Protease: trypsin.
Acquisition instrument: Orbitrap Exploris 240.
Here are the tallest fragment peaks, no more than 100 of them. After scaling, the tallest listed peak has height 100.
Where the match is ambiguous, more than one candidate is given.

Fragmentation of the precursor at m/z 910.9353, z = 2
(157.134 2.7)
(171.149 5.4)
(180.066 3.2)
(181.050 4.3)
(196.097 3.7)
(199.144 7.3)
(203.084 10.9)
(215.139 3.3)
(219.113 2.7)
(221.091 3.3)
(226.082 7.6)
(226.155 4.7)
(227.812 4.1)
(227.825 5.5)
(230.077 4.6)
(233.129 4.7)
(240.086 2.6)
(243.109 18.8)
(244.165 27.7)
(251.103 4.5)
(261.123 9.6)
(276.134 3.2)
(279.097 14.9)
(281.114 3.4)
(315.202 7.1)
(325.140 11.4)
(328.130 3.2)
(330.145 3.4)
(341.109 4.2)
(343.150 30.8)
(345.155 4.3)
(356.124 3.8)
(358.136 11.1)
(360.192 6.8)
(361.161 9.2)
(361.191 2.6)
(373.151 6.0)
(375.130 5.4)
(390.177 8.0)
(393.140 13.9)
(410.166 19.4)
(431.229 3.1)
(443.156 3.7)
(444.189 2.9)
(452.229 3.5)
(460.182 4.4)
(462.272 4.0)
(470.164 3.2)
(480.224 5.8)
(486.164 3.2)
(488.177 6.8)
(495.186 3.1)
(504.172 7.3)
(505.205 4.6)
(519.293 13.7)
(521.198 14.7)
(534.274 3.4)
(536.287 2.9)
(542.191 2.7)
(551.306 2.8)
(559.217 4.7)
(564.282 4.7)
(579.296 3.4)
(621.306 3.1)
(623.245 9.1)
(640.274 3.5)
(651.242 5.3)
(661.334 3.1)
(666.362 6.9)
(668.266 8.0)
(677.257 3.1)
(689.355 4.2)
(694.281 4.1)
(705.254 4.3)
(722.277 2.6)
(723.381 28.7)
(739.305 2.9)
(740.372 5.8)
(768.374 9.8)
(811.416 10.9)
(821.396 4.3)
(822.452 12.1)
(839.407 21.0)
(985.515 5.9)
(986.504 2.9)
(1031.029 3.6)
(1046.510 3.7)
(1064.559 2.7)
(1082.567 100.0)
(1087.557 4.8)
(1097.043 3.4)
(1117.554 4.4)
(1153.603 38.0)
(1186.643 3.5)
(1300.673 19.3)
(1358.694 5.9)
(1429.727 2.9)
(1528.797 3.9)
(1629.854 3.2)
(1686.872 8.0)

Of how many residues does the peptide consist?
Length: 16 residues.

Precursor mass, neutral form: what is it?
The value is 1819.856 Da, the product of (m/z − 1.00728) and 2.

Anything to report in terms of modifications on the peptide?
Nope.

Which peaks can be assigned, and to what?
1082.57: y10
1153.60: y11
723.38: y7
244.17: y2
1300.67: y12
243.11: NQ internal
279.10: b2
521.20: b4
393.14: b3
519.29: y5
822.45: y8
358.14: DNQ internal
261.12: PY internal
390.18: NQF internal
668.27: b5
504.17: b4-17
315.20: y3
666.36: y6
360.19: PYV internal
985.52: y9
375.13: b3-18
651.24: b5-17
226.16: y2-18
233.13: PY-28 internal
564.28: PYVGF internal
505.21: DNQF internal
230.08: DN internal
251.10: a2
462.27: y4
640.27: a5
276.13: QF internal
621.31: PYVGFG internal
431.23: APYV internal
739.31: b6
219.11: FA internal
722.28: b6-17

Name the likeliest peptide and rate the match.
  YDNQFAPYVGFGFAPK, 99%

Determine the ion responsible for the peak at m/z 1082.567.
Assignment for m/z 1082.567: y10, i.e. the last 10 residues (PYVGFGFAPK), charge 1+.

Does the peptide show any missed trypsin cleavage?
No, none.